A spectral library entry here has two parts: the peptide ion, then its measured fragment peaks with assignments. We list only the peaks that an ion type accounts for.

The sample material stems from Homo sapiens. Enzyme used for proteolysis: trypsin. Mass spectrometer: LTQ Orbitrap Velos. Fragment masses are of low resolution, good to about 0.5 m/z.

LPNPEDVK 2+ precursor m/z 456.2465
146.93,"2" y1+
182.92,"2" a2+
210.99,"3" b2+
228.00,"4" y2-H2O+
246.04,"60" y2+
325.05,"3" b3+
351.03,"6" y6++
399.57,"18" y7++
447.10,"2" prec-H2O++
587.17,"6" y5+
666.15,"100" b6+
667.00,"9" b6+ isotope
701.19,"9" y6+
765.22,"2" b7+
798.22,"3" y7+
Posterior probability: 99%